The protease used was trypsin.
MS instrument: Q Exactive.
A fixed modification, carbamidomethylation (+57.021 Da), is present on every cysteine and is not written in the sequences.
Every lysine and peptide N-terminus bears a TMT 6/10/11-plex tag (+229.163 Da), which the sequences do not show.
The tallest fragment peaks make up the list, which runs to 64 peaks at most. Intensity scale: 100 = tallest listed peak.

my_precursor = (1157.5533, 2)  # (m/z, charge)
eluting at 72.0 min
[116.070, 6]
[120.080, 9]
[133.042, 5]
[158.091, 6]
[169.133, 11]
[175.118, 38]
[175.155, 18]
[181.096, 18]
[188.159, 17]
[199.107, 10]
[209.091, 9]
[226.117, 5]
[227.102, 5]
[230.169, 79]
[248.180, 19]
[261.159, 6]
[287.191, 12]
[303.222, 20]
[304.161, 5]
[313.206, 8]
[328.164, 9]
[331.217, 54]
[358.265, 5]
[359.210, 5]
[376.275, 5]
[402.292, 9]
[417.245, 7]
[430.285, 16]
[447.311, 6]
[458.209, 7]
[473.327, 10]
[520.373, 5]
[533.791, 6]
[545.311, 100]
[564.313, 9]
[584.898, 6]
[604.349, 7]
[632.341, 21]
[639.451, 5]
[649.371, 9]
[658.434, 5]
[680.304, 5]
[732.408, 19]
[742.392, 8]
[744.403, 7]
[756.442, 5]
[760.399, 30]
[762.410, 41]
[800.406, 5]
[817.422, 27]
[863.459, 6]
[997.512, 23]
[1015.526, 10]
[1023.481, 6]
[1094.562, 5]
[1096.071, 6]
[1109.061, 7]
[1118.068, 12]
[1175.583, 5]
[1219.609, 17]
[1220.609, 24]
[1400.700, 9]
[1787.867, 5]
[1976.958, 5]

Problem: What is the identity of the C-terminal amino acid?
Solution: Arginine [R].

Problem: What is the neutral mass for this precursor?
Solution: Computed: 2313.092 Da. Method: (m/z − 1.00728) × 2.

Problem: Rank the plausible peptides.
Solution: TVDSQGPT(ph)PVCTPTFLER
Posterior probability: 99%
Runners-up: none in contention

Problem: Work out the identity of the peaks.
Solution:
- y1, 175.118
- y2, 304.161
- y3, 417.245
- y4, 564.313
- y6, 762.410
- y7, 863.459
- y8, 1023.481
- y10, 1219.609
- b1, 331.217
- b2, 430.285
- b3, 545.311
- b4, 632.341
- b5, 760.399
- b6, 817.422
- y1-NH3, 158.091
- y6-H2O, 744.403
- b5-H2O, 742.392
- b8-H3PO4, 997.512
- b9-H3PO4, 1094.562
- a1, 303.222
- a2, 402.292
- a4, 604.349
- a5, 732.408
- int. TP-H2O, 181.096
- int. TP, 199.107
- int. FL, 261.159
- int. PVCT, 458.209
- imm(F), 120.080
- imm(C(cam)), 133.042
- whole tag, 230.169
- y10 M+1, 1220.609

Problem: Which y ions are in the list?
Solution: y1, y2, y3, y4, y6, y7, y8 and y10.

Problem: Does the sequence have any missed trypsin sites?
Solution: Missed sites: 0.

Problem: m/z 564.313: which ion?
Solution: m/z 564.313 represents y4, namely the last 4 residues (FLER), charge 1+.